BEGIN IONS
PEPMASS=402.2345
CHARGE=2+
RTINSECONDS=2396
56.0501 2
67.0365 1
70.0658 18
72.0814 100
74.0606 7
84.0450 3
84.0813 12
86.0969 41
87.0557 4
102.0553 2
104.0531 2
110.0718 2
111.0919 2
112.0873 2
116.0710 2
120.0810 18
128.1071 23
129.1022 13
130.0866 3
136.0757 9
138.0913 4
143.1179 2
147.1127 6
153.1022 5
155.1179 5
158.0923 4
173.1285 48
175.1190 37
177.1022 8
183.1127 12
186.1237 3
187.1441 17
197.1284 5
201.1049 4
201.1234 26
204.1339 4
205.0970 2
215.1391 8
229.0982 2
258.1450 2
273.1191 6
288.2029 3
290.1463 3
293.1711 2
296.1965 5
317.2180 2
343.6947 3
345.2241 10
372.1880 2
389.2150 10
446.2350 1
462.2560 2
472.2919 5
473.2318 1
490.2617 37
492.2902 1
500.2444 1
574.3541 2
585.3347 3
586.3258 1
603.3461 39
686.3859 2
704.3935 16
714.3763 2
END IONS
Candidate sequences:
1. VTLTVDR | 99%
Molecular formula: C34H62N10O12 | Calculated mass: 802.4549 Da | Intensity explained: 69% | Backbone bonds with an ion: 6 of 6 | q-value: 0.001 | Taxon: Segatella baroniae | Precursor neutral mass: 802.454 Da
Peaks accounted for:
175.12  y1
290.15  y2
389.22  y3
490.26  y4
603.35  y5
704.39  y6
201.12  b2
158.09  y1-NH3
273.12  y2-NH3
372.19  y3-NH3
473.23  y4-NH3
585.33  y5-H2O
293.17  y5-H2O++
686.39  y6-H2O
343.69  y6-H2O++
183.11  b2-H2O
296.20  b3-H2O
173.13  a2
187.14  TL-CO internal
197.13  TL-H2O internal
215.14  TL internal
72.08  imm V
74.06  imm T
86.10  imm L/I
112.09  imm R-NH3

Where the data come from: The sample originates from Segatella baroniae B14. Conditions of this sample: strain: B14; material: cells; medium: M2-B. The digest was prepared with trypsin. The instrument in this experiment was Q Exactive HF; ions were fragmented by HCD.